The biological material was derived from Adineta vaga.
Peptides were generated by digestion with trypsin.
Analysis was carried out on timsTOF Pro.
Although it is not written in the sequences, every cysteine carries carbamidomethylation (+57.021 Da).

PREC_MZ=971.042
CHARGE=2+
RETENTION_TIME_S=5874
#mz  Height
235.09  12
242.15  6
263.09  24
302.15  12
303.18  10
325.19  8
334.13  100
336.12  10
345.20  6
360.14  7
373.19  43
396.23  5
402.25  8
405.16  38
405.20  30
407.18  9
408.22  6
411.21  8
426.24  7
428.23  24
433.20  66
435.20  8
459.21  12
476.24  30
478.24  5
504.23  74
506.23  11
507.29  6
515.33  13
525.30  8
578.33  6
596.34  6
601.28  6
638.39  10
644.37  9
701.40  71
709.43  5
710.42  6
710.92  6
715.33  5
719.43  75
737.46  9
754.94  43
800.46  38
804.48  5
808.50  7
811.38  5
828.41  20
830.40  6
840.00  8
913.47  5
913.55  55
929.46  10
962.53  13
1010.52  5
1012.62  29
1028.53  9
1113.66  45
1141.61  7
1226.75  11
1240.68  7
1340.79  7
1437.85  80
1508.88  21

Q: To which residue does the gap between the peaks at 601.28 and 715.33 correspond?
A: The gap amounts to 114.05; the matching residue is asparagine (N) at residue mass 114.04.

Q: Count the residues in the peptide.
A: A total of 19 residues.

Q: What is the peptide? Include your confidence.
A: {"MMAVAPNLTVLVGELVGAR": "high, 99%"}

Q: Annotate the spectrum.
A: 235.09 is a_2; 242.15 is int. AVA; 263.09 is b_2; 302.15 is int. MAV; 303.18 is y_3; 325.19 is int. PNL; 334.13 is b_3; 373.19 is int. MAVA; 396.23 is int. APNL; 402.25 is y_4; 405.20 is a_4; 426.24 is int. PNLT; 433.20 is b_4; 476.24 is a_5; 504.23 is b_5; 515.33 is y_5; 525.30 is int. PNLTV; 601.28 is b_6; 638.39 is int. PNLTVL; 644.37 is y_6; 701.40 is y_7; 710.42 is y_14-H2O++; 710.92 is y_14-NH3++; 715.33 is b_7; 719.43 is y_14++; 754.94 is y_15++; 800.46 is y_8; 804.48 is y_16++; 811.38 is b_8-NH3; 828.41 is b_8; 840.00 is y_17++; 913.55 is y_9; 929.46 is b_9; 962.53 is parent-NH3++; 1010.52 is b_10-H2O; 1012.62 is y_10; 1028.53 is b_10; 1113.66 is y_11; 1141.61 is b_11; 1226.75 is y_12; 1240.68 is b_12; 1340.79 is y_13; 1437.85 is y_14; 1508.88 is y_15